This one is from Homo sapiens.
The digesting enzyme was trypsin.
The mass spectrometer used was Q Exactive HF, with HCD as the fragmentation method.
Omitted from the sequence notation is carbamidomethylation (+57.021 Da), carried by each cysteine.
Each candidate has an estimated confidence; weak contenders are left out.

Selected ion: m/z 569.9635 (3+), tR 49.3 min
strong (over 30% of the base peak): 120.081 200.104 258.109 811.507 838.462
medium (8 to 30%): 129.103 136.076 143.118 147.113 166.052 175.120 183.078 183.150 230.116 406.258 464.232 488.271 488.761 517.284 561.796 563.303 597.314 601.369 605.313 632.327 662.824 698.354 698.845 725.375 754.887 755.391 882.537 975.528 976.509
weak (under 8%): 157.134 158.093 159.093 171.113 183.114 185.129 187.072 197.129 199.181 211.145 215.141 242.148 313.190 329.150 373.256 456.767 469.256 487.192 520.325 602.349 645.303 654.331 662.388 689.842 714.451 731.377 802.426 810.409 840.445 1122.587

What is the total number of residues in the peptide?
14 residues long.

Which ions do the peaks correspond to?
- 120.081: immonium F
- 157.134: LA-CO internal
- 158.093: y1-NH3
- 175.120: y1
- 183.078: b2-NH3
- 185.129: LA internal
- 187.072: AD internal
- 200.104: b2
- 242.148: QL internal
- 313.190: b3
- 469.256: y3
- 487.192: DSFH internal
- 488.271: y7^2
- 561.796: y8^2
- 597.314: y4
- 605.313: y9^2
- 662.824: y10^2
- 689.842: y11-NH3^2
- 698.354: y11^2
- 725.375: y5
- 754.887: y12^2
- 755.391: y12^2 isotope
- 810.409: y13-NH3^2
- 838.462: y6
- 975.528: y7
- 1122.587: y8

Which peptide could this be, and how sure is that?
AQLADSFHLQQFFR (99%)

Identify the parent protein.
Spectrin alpha chain, non-erythrocytic 1 (SPTAN1, Q13813), residues 567 to 580.

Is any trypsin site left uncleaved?
There are none.